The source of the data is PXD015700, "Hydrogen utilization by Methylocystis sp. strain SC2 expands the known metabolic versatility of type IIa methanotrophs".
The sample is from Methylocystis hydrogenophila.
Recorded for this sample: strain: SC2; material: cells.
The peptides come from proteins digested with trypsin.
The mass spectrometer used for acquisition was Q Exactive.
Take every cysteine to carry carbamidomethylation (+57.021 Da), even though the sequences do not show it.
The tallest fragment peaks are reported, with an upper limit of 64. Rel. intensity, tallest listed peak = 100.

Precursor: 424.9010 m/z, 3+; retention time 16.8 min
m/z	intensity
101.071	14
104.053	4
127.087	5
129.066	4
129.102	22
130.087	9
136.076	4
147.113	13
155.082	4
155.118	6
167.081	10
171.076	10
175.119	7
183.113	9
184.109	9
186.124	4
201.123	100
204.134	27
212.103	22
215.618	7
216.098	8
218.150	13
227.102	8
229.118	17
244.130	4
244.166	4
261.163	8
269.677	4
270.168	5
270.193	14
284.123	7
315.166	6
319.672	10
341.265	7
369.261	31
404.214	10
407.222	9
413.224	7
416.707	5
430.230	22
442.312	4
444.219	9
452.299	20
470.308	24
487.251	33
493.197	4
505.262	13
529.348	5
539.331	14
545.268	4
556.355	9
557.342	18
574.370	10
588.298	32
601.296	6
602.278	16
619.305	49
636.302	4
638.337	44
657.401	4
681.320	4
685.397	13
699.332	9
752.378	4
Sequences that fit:
- RLVTSQTGPEGK (99%)
Mods: none
Formula: C53H93N17O19
Theoretical neutral mass: 1271.6834 Da
Precursor error: -1.7 ppm
Matched intensity: 44%
Bond coverage: 9 of 11
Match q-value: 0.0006
Fragment assignments: Imm-Q = 101.071, b2-NH3^2 = 127.087, y1-H2O = 129.102, y1-NH3 = 130.087, y1 = 147.113, y2-H2O = 186.124, y2 = 204.134, y4^2 = 215.618, y5^2 = 244.130, b5-H2O^2 = 270.168, b2 = 270.193, int(GPE) = 284.123, y3-H2O = 315.166, a3 = 341.265, b3 = 369.261, y4 = 430.230, a4 = 442.312, b4-H2O = 452.299, b4 = 470.308, y5 = 487.251, a5 = 529.348, b5-H2O = 539.331, b5 = 557.342, y6 = 588.298, a6 = 657.401, b6 = 685.397, y7-NH3 = 699.332